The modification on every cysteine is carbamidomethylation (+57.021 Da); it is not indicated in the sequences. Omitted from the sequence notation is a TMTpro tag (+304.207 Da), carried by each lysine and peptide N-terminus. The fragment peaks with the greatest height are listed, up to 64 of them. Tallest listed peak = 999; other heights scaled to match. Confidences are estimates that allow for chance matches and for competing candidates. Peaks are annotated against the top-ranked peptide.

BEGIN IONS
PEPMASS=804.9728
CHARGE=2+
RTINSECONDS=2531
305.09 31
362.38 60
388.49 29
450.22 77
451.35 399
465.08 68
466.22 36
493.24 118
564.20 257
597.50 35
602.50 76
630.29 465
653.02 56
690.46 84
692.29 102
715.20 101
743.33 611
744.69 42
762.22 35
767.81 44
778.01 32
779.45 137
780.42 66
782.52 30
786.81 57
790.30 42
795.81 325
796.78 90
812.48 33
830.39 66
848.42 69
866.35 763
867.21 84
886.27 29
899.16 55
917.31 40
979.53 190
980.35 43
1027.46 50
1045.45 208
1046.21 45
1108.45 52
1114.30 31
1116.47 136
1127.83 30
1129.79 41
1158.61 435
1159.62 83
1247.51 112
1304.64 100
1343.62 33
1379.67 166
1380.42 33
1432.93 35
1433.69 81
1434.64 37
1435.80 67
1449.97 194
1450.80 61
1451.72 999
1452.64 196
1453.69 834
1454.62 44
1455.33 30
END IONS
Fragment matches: 451.35 [y1] | 465.08 [a2] | 493.24 [b2] | 564.20 [y2] | 630.29 [b3] | 692.29 [y3] | 743.33 [b4] | 779.45 [y4] | 780.42 [y4 iso1] | 795.81 [prec-H2O^2] | 812.48 [b5-H2O] | 830.39 [b5] | 848.42 [y5-H2O] | 866.35 [y5] | 867.21 [y5 iso1] | 917.31 [b6] | 979.53 [y6] | 980.35 [y6 iso1] | 1027.46 [b7-H2O] | 1045.45 [b7] | 1116.47 [y7] | 1158.61 [b8] | 1159.62 [b8 iso1] | 1247.51 [y8]
Leading candidate: GMHISSQIK
Confidence: confident
Molecular formula: C58[13C]14H123N15[15N]4O19S
Calculated mass: 1607.9314 Da
Intensity explained: 54%
Bond coverage: 8 of 8
Protein's organism: Homo sapiens
Measured neutral mass: 1607.931 Da
Stretches of unproven order: none

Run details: Sample: Homo sapiens. Protease for the digest: trypsin. The peptide ions were fragmented by CID; the mass spectrometer was Orbitrap Fusion Lumos. MS2 resolution: low (0.5 m/z tolerance).